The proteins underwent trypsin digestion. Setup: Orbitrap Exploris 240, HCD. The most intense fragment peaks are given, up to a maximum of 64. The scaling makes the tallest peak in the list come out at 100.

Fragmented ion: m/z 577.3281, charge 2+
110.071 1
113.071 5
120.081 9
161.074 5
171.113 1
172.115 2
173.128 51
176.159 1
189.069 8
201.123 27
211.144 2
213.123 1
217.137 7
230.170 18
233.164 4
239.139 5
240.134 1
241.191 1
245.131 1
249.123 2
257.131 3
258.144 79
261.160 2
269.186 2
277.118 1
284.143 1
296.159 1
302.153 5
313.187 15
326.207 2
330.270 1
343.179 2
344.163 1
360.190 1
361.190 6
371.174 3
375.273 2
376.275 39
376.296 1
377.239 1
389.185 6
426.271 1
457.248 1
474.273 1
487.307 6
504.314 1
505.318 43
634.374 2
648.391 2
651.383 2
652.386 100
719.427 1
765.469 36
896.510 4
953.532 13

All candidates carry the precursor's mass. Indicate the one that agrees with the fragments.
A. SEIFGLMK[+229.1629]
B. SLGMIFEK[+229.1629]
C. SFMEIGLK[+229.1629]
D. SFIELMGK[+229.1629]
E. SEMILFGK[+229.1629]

Answer: B, SLGMIFEK[+229.1629].

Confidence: 0.99
Annotation:
y1+ +K[+229.1629]	376.275
y2+ +E	505.318
y3+ +F	652.386
y4+ +I	765.469
y5+ +M	896.510
y6+ +G	953.532
b2+ +SL	201.123
b3+ +G	258.144
b4+ +M	389.185
y2-H2O+	487.307
y3-H2O+	634.374
b3-H2O+	240.134
b4-H2O+	371.174
a2+	173.128
a4+	361.190
internal GM-CO	161.074
internal LG	171.113
internal GM	189.069
internal MI-CO	217.137
internal IF-CO	233.164
internal MI	245.131
internal FE-CO	249.123
internal IF	261.160
internal FE	277.118
internal LGM	302.153
F immonium	120.081
cleaved tag	230.170